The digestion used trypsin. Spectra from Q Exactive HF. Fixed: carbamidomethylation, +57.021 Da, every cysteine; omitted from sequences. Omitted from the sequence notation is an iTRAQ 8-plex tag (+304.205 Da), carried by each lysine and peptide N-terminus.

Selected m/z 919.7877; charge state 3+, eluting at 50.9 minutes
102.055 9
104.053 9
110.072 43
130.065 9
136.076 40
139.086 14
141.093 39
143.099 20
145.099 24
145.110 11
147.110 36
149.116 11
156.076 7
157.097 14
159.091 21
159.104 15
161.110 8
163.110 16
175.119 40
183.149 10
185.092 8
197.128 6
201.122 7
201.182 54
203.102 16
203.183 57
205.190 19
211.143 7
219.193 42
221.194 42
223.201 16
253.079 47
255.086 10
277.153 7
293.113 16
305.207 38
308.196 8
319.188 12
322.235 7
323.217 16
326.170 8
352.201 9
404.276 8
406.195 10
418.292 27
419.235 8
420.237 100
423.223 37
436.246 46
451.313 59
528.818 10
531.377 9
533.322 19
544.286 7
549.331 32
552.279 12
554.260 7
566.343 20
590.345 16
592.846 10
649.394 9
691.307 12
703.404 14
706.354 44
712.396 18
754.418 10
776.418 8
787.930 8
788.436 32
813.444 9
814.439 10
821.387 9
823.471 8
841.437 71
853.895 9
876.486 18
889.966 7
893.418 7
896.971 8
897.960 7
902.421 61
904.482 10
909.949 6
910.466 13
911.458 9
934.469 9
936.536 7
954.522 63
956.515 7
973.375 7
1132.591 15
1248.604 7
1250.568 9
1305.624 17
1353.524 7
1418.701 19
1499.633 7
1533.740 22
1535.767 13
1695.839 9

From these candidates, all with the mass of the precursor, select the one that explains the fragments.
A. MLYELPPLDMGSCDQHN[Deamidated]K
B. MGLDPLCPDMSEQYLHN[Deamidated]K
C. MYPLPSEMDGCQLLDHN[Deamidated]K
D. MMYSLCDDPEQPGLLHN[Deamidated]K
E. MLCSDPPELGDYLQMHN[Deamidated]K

MLYELPPLDMGSCDQHN[Deamidated]K, labeled A.

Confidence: confident
Assignments: 102.055 -> imm. E | 104.053 -> imm. M | 110.072 -> imm. H | 136.076 -> imm. Y | 308.196 -> internal LPP | 326.170 -> internal PLD | 352.201 -> y3++ | 406.195 -> internal LYE | 423.223 -> internal PPLD | 436.246 -> b1+ | 451.313 -> y1+ | 549.331 -> b2+ | 554.260 -> internal PPLDM | 566.343 -> y2+ | 691.307 -> y9++ | 703.404 -> y3+ | 712.396 -> b3+ | 813.444 -> y4-H2O+ | 814.439 -> y4-NH3+ | 841.437 -> b4+ | 853.895 -> y12++ | 893.418 -> y13-H2O++ | 902.421 -> y13++ | 954.522 -> b5+ | 1250.568 -> y8+